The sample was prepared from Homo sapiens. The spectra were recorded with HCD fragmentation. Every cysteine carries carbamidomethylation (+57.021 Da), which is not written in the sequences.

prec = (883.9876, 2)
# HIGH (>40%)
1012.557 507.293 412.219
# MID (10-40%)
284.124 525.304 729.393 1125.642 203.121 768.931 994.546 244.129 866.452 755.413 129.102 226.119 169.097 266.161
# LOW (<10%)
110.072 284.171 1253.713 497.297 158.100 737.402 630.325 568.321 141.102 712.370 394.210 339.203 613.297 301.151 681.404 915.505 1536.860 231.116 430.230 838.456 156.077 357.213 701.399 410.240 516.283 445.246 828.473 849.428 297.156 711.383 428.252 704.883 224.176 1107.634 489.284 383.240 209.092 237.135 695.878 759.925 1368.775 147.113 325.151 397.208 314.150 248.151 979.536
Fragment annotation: 147.113 y(1) +K, 284.171 y(2) +H, 383.240 y(3) +V, 568.321 y(5) +AN, 681.404 y(6) +L, 828.473 y(7) +F, 915.505 y(8) +S, 1012.557 y(9) +P, 1125.642 y(10) +L, 1368.775 y(12) +DK, 1536.860 y(14) +PA, 768.931 y(14)++, 231.116 b(2) +MV, 755.413 b(7), 129.102 y(1)-H2O, 266.161 y(2)-H2O, 994.546 y(9)-H2O, 1107.634 y(10)-H2O, 759.925 y(14)-H2O++, 737.402 b(7)-H2O, 203.121 a(2), 284.124 internal-PAD, 357.213 internal-DKL, 412.219 internal-PADK, 428.252 internal-ADKL, 445.246 internal-LPSF, 516.283 internal-PSFLA, 525.304 internal-PADKL, 630.325 internal-PSFLAN, 110.072 immonium H
Ranked matches:
1) MVPADKLPSFLANVHK (confidence 99%)
Calculated monoisotopic mass: 1765.9549 Da
Precursor mass error: +3.2 ppm
Intensity explained: 64%
Bonds covered: 11 of 15
Source protein: N-acetylgalactosamine kinase (GALK2, Q01415)
Location: 411-426
Neutral mass: 1765.961 Da